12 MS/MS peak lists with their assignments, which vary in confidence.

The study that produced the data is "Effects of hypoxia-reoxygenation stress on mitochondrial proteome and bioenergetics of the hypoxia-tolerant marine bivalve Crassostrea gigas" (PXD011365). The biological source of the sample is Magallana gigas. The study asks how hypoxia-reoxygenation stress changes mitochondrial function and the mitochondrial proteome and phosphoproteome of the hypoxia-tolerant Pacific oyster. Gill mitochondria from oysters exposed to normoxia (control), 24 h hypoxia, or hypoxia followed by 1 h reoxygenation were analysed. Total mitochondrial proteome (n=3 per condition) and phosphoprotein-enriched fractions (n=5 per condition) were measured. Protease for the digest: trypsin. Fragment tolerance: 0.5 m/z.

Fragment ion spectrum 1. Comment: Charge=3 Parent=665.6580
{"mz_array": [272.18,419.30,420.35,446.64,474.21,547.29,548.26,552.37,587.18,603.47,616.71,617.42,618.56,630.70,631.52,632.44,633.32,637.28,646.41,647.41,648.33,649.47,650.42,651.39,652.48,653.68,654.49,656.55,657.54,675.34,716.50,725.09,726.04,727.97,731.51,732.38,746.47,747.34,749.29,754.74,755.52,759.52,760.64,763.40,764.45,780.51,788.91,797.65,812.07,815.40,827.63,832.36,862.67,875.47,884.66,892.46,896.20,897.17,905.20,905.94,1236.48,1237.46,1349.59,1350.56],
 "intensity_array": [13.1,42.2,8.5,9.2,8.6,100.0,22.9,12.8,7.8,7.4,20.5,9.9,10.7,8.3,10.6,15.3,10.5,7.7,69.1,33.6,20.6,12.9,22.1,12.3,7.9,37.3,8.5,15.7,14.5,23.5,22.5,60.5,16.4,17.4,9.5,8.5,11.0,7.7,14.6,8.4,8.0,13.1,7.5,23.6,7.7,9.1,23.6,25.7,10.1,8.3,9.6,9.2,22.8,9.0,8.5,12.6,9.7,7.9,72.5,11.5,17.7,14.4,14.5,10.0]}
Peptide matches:
1) SVWNYLEDNDLVQFPR [90%]
Bond coverage: 10 of 15
Measured neutral mass: 1993.952 Da
Matched peaks: 272.18 -> y2; 419.30 -> y3; 420.35 -> y3+i; 547.29 -> y4; 548.26 -> y4+i; 552.37 -> y9²⁺ or b9-H2O²⁺; 616.71 -> y10²⁺; 646.41 -> y5; 647.41 -> y5+i; 650.42 -> b5; 651.39 -> b5+i; 675.34 -> b11²⁺; 725.09 -> b12²⁺; 759.52 -> y6; 760.64 -> y6+i; 763.40 -> b6; 764.45 -> b6+i; 788.91 -> b13²⁺; 812.07 -> y13²⁺; 862.67 -> b14²⁺; 892.46 -> b7; 905.20 -> y14²⁺; 1236.48 -> b10; 1237.46 -> b10+i; 1349.59 -> b11; 1350.56 -> b11+i

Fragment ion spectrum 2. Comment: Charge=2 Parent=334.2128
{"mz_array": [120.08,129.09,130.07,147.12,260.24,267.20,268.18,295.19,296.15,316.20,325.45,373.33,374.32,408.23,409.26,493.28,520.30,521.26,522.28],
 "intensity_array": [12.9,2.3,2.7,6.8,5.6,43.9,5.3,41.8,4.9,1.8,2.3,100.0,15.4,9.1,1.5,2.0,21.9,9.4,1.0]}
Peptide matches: not identified
Measured neutral mass: 666.411 Da

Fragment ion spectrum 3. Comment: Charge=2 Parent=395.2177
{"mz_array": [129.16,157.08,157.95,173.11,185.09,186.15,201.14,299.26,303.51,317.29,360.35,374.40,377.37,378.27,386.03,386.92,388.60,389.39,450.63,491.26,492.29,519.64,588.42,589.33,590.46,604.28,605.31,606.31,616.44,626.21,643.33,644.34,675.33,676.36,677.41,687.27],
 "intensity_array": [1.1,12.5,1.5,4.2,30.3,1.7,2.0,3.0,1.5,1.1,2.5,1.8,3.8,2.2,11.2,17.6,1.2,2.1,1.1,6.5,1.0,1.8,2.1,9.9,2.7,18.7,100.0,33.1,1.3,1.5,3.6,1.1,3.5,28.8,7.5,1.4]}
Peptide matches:
1) IANMNVK [80%]
2) none of these [20%]
Measured neutral mass: 788.421 Da
Matched peaks: 157.08 -> a2; 185.09 -> b2; 299.26 -> b3; 360.35 -> y3; 386.03 -> prec-H2O²⁺; 386.92 -> prec-NH3²⁺; 491.26 -> y4; 492.29 -> y4+i; 588.42 -> y5-NH3; 605.31 -> y5; 606.31 -> y5+i; 643.33 -> b6; 644.34 -> b6+i; 676.36 -> y6; 677.41 -> y6+i

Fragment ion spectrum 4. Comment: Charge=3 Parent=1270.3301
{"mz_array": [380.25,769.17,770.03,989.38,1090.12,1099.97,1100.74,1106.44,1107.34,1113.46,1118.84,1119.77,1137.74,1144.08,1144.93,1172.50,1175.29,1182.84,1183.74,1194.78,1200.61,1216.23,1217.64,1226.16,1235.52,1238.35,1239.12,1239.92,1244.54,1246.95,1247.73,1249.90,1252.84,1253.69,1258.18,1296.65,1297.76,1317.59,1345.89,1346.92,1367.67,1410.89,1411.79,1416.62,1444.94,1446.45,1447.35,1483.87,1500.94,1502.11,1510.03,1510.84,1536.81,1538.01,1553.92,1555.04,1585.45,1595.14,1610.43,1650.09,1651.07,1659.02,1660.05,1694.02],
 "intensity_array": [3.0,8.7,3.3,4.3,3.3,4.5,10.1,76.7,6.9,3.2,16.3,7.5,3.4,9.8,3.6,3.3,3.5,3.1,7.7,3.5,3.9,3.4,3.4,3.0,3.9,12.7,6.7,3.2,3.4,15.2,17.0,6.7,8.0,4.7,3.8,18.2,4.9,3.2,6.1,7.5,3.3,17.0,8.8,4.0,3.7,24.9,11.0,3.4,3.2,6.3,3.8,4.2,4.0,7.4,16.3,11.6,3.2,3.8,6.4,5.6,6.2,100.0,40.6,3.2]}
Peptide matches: no confident match
Measured neutral mass: 3807.968 Da

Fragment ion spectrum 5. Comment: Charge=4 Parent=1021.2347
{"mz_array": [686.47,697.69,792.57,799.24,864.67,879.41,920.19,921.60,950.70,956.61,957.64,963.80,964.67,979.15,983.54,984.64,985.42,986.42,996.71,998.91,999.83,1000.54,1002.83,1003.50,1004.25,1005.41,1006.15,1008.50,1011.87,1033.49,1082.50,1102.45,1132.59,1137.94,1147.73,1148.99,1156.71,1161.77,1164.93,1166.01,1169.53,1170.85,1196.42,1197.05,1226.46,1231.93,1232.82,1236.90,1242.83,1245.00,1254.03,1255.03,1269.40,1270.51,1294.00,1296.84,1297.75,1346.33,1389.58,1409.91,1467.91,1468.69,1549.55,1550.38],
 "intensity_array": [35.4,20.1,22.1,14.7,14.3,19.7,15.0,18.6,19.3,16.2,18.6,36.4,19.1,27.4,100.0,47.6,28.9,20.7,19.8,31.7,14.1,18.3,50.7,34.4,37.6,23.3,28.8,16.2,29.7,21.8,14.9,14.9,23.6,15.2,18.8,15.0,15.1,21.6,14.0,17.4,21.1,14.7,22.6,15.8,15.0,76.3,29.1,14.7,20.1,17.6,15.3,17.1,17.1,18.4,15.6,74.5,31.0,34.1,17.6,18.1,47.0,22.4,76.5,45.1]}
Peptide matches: unidentified
Measured neutral mass: 4080.910 Da

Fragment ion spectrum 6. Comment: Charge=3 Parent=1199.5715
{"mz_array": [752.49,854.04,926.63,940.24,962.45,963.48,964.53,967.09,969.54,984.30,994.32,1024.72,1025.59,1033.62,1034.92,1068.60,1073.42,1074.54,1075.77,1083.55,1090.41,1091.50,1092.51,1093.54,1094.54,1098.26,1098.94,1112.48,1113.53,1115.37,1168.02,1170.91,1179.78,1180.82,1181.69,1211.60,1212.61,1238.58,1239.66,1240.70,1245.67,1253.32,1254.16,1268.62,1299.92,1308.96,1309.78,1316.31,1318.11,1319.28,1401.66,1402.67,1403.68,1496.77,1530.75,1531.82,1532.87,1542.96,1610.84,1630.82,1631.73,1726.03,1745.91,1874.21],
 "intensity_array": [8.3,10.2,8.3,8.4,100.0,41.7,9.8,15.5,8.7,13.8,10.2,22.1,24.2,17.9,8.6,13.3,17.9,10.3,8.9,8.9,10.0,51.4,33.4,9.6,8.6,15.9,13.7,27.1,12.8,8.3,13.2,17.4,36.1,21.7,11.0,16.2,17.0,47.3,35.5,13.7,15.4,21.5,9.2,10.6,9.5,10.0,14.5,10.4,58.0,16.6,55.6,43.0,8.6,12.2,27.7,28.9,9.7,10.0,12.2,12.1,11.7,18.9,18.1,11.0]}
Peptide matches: unidentified
Measured neutral mass: 3595.693 Da

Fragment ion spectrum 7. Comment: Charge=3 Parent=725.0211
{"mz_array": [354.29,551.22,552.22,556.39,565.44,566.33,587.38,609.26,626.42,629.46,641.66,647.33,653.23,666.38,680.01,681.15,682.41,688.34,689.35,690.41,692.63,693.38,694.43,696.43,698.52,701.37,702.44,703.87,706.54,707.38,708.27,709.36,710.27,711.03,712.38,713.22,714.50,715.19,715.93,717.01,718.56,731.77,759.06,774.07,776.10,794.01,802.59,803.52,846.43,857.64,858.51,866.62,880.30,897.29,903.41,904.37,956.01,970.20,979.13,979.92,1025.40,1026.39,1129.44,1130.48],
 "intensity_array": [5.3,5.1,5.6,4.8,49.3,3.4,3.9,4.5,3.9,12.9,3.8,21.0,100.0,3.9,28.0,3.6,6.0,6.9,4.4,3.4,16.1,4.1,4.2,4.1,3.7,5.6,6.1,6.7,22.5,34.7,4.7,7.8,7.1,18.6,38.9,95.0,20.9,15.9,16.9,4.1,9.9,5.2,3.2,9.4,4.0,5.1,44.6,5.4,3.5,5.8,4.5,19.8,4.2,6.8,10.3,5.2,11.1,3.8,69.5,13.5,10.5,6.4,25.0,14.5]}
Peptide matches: no reliable match
Measured neutral mass: 2172.041 Da

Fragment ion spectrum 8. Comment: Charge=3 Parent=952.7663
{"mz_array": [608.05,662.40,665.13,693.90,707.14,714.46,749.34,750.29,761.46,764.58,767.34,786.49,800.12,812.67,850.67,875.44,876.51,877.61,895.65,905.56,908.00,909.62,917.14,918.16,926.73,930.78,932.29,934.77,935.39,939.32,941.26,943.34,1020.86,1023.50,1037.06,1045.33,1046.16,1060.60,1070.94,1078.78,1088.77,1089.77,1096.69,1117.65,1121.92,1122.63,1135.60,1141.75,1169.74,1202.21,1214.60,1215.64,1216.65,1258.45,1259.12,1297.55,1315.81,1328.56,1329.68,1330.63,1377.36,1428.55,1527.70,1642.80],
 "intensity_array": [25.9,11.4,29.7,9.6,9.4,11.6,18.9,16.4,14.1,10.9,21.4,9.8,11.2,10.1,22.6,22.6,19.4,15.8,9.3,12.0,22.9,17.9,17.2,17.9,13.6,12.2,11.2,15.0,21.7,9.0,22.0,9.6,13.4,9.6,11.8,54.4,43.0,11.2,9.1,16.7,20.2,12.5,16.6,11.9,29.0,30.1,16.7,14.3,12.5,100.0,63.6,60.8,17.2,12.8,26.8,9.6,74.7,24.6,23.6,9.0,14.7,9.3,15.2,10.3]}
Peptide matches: unassigned
Measured neutral mass: 2855.277 Da

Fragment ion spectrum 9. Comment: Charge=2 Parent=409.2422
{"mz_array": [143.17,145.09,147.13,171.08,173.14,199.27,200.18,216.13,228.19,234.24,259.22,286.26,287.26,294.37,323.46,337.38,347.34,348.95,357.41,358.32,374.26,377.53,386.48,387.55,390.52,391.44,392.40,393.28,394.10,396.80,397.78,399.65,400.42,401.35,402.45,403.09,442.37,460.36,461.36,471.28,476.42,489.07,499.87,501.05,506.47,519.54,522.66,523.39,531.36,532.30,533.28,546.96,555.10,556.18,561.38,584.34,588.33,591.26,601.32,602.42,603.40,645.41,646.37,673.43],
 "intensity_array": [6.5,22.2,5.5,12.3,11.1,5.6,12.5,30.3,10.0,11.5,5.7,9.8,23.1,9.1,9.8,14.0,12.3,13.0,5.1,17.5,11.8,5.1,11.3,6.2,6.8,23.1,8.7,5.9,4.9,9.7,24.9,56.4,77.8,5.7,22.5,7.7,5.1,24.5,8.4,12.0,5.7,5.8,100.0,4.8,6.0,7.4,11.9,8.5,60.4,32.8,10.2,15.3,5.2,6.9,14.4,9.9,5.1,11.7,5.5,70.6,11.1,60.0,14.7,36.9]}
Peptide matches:
1) TAIALNSK [35%]
2) QSALASIK [30%]
3) none of these [35%]
More than one sequence is compatible with the scan.
Measured neutral mass: 816.470 Da
Matched peaks (best match): 145.09 -> a2; 147.13 -> y1; 173.14 -> b2; 234.24 -> y2; 286.26 -> b3; 323.46 -> y6²⁺; 357.41 -> b4; 400.42 -> prec-H2O²⁺; 442.37 -> a5; 532.30 -> y5; 533.28 -> y5+i; 584.34 -> b6; 645.41 -> y6; 646.37 -> y6+i

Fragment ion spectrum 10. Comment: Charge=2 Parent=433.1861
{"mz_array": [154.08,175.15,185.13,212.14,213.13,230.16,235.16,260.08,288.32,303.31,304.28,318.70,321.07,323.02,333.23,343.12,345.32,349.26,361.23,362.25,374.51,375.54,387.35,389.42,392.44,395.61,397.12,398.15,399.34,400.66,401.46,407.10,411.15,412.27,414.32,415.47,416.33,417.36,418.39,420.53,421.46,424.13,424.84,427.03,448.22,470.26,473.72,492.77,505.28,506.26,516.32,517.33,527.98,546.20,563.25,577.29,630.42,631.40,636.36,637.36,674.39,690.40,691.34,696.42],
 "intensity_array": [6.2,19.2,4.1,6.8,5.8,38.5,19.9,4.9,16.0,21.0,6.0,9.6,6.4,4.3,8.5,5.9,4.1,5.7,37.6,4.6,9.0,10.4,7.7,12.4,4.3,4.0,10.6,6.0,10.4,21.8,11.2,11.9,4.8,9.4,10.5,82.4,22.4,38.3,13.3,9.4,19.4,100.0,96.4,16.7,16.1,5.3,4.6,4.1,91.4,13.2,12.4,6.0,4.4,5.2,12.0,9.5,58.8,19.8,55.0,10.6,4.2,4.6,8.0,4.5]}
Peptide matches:
1) DNMAMQR [60%]
2) none of these [40%]
Measured neutral mass: 864.358 Da
Matched peaks: 175.15 -> y1; 212.14 -> b2-H2O; 230.16 -> b2; 303.31 -> y2; 318.70 -> y5²⁺; 333.23 -> a3; 343.12 -> b3-H2O; 361.23 -> b3; 362.25 -> b3+i; 424.13 -> prec-H2O²⁺; 505.28 -> y4; 506.26 -> y4+i; 546.20 -> b5-NH3; 563.25 -> b5; 636.36 -> y5; 637.36 -> y5+i; 691.34 -> b6

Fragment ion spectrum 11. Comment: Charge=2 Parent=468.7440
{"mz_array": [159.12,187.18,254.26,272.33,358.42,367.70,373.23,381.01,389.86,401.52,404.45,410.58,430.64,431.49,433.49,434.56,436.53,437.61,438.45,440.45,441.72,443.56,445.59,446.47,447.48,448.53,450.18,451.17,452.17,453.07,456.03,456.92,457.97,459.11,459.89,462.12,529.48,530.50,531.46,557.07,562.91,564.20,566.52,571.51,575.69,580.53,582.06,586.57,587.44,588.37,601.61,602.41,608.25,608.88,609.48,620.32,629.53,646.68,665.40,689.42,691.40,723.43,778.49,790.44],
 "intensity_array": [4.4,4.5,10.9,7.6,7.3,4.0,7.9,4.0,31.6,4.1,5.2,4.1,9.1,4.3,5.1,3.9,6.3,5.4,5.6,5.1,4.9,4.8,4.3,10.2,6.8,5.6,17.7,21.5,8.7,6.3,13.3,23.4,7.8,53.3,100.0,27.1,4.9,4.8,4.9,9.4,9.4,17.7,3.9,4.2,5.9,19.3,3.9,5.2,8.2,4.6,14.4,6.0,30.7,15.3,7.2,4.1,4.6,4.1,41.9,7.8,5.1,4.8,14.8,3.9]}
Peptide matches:
1) GTITC[Carbamidomethyl]SGLK [95%]
Bond coverage: 5 of 8
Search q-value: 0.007
Protein: Glycine-rich domain-containing protein 1 (CGI_10000334, K1QZR8)
Protein positions: 618-626
Organism: Magallana gigas
Measured neutral mass: 935.473 Da
Matched peaks: 159.12 -> b2; 254.26 -> b3-H2O; 272.33 -> b3; 373.23 -> b4; 389.86 -> y7²⁺; 459.89 -> prec-H2O²⁺; 564.20 -> y5; 620.32 -> b6; 665.40 -> y6; 778.49 -> y7; 790.44 -> b8

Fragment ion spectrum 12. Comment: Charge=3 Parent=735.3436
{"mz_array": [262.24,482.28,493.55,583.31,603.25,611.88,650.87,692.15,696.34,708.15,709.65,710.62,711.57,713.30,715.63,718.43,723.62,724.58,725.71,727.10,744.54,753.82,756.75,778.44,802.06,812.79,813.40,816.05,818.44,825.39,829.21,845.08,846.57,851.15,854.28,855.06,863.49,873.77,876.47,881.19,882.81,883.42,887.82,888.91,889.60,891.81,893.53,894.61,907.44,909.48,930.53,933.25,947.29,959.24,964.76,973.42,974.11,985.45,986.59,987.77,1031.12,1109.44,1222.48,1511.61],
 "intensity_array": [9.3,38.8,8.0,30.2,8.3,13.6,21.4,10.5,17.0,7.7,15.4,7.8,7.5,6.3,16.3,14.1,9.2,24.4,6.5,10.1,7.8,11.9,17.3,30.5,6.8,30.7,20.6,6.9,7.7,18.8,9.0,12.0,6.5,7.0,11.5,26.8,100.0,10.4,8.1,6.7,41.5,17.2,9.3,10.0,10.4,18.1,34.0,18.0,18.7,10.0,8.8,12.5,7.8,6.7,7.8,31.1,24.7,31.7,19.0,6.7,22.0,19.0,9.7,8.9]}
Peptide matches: unknown
Measured neutral mass: 2203.009 Da